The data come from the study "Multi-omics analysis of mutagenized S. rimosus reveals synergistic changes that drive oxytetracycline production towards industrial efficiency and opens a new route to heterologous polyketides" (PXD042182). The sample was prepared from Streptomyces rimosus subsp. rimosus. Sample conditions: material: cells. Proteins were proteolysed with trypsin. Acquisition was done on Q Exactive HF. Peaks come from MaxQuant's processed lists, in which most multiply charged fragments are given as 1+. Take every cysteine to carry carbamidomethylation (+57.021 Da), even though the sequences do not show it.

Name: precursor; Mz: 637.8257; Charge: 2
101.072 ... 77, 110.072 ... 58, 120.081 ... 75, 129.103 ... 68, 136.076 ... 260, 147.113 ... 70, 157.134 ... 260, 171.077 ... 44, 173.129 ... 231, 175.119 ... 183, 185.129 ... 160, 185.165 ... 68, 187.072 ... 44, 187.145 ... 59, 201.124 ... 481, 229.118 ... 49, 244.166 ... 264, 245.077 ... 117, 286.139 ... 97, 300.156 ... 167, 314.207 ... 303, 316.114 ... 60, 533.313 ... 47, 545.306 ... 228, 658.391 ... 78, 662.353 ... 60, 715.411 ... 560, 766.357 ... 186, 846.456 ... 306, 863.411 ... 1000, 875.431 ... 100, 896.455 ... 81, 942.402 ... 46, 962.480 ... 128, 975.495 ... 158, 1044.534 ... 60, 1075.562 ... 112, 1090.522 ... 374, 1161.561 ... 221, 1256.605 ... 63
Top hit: LAALM(ox)SAEAPER (moderate); LAAWEFTDPPK (very low)
Neutral mass: 1273.637 Da
Fragment matches for the first candidate: 1090.52 = y10, 157.13 = a2, 1161.56 = y11, 175.12 = y1, 185.13 = b2